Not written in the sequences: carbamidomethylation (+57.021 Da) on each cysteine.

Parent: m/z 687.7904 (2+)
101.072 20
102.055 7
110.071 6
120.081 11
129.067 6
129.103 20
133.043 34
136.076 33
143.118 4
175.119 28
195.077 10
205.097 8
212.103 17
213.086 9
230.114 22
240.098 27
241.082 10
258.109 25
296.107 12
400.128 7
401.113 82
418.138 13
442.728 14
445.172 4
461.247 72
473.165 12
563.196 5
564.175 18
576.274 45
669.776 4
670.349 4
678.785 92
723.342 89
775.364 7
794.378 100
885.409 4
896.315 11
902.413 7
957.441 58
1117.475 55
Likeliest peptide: QECYAFN(deam)GTQR
ID confidence: 99%
Could also be: nothing close
Molecular formula: C57H83N17O21S
Calculated monoisotopic mass: 1373.5670 Da
Error: -0.6 ppm
Bond coverage: 7 of 10
From protein: HLA class II histocompatibility antigen, DP beta 1 chain (HLA-DPB1, P04440)
Observed mass: 1373.566 Da
Ion assignments: 101.072 (a1); 102.055 (imm. E); 120.081 (imm. F); 133.043 (imm. C(cam)); 136.076 (imm. Y); 175.119 (y1); 230.114 (a2); 240.098 (b2-H2O); 241.082 (b2-NH3); 258.109 (b2); 400.128 (b3-H2O); 401.113 (b3-NH3); 418.138 (b3); 461.247 (y4); 563.196 (b4-H2O); 564.175 (b4-NH3); 576.274 (y5); 678.785 (prec-H2O^2); 723.342 (y6); 794.378 (y7); 957.441 (y8); 1117.475 (y9)

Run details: The sample originates from Homo sapiens. The sample: material: lung tissue; clinical group: adjacent non-malignant lung tissue; method: nanoLC-MS/MS, Q Exactive Plus, data-dependent, label-free. Proteins were digested with trypsin. Peptide fragmentation: HCD.